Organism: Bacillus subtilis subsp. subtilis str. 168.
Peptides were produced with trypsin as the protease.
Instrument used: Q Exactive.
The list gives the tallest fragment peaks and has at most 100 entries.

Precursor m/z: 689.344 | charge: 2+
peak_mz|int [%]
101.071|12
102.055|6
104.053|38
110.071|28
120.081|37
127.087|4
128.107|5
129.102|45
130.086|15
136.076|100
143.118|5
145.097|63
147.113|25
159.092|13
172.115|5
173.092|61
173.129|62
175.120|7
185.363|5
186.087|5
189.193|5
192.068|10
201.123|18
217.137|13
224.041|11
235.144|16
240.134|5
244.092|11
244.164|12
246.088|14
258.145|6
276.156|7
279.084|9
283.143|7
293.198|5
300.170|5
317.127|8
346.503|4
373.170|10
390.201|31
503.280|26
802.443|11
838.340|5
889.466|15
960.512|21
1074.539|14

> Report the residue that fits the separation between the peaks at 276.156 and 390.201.
The observed gap, 114.045, agrees with the residue mass of asparagine (N), 114.043.

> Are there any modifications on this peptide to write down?
The answer is no.

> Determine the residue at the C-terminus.
Lysine (K).

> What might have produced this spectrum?
TAMNASLWINEK, firm

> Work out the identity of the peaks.
imm(E) 102.055; imm(M) 104.053; y1-H2O+ 129.102; y1-NH3+ 130.086; a2+ 145.097; y1+ 147.113; imm(W) 159.092; b2+ 173.092; internal SL-CO 173.129; internal NA 186.087; internal SL 201.123; internal NE 244.092; internal MN 246.088; y2-H2O+ 258.145; y2+ 276.156; internal LW 300.170; internal AMN 317.127; y3-NH3+ 373.170; y3+ 390.201; y4+ 503.280; y6+ 802.443; y7+ 889.466; y8+ 960.512; y9+ 1074.539

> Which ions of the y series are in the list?
y1, y2, y3, y4, y6, y7, y8 and y9.

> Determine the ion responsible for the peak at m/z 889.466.
The peak at m/z 889.466 is y7+: the last 7 residues (SLWINEK), charge 1+.

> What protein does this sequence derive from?
Rifampicin phosphotransferase (rph, O34309), residues 489 to 500.

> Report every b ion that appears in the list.
b2.